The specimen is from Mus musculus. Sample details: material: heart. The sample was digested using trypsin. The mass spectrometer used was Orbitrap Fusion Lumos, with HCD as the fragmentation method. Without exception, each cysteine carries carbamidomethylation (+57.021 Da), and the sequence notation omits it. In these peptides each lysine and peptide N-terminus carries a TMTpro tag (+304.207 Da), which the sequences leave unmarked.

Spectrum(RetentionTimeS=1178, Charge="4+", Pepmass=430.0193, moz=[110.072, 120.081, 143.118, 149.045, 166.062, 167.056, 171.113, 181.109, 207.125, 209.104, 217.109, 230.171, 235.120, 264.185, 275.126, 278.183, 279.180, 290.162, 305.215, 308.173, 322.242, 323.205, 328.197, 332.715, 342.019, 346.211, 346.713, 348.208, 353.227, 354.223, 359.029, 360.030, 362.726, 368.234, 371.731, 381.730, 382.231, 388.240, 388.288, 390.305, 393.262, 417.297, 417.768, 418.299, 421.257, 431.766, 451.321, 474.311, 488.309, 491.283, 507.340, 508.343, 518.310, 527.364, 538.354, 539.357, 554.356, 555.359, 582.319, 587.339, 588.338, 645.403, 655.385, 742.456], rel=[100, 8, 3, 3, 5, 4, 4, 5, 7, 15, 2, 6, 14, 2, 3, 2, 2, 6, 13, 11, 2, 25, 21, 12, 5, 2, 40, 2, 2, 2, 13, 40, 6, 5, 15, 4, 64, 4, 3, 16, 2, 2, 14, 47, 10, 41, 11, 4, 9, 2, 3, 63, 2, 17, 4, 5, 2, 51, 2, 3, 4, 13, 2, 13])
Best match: LHHAVIPHGK
Conf.: 99%
Alternative assignments: none close
PTMs: only the fixed ones
Formula: C67[13C]14H131N19[15N]4O17
Protein's organism: Mus musculus
Measured neutral mass: 1716.048 Da
Stretches of unproven order: none
Fragment assignments: y1 451.321, y2 508.343, y3 645.403, y3^2 323.205, y4 742.456, y4^2 371.731, y8^3 388.240, b1 418.299, b2 555.359, b2^2 278.183, b3^2 346.713, b4^2 382.231, b5^2 431.766, b6^2 488.309, a1 390.305, a2 527.364, int. AV-28 143.118, int. AV 171.113, int. HA-28 181.109, int. PH-28 207.125, int. HA 209.104, int. PH 235.120, int. HH 275.126, int. HAV 308.173, int. HAVI 421.257, H immonium 110.072, cleaved tag 305.215